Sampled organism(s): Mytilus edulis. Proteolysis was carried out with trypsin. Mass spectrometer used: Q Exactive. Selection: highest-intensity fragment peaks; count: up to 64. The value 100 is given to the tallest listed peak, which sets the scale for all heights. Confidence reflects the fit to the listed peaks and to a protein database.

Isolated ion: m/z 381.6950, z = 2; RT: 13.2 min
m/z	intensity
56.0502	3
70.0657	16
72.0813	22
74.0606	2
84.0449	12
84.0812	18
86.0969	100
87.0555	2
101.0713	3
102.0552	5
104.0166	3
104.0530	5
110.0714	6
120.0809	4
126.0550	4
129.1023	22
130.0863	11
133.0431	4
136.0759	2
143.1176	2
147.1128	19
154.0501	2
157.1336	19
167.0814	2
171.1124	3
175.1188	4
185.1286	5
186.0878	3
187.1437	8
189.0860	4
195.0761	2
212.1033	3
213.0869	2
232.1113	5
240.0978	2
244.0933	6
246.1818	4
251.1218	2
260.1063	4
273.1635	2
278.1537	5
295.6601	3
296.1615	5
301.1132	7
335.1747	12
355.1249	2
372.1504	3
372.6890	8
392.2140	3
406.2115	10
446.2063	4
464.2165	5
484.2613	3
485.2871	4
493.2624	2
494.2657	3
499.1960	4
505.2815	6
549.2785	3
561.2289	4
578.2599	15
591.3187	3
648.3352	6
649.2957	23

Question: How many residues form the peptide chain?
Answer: Number of residues: 7.

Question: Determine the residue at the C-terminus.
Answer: Lysine, symbol K.

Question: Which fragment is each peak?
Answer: 147.1128 is y(1), 278.1537 is y(2), 335.1747 is y(3), 464.2165 is y(4), 578.2599 is y(5), 649.2957 is y(6), 185.1286 is b(2), 129.1023 is y(1)-H2O, 130.0863 is y(1)-NH3, 446.2063 is y(4)-H2O, 561.2289 is y(5)-NH3, 157.1336 is a(2), 372.6890 is precursor-H2O^2+, 186.0878 is int AN, 244.0933 is int NE, 301.1132 is int NEG, 372.1504 is int ANEG, 84.0449 is immonium E-H2O, 84.0812 is immonium K-NH3, 86.0969 is immonium L/I, 87.0555 is immonium N, 102.0552 is immonium E, 104.0530 is immonium M

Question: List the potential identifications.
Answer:
* LANEGMK (confidence 99%)

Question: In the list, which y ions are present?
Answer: y1, y2, y3, y4, y5 and y6.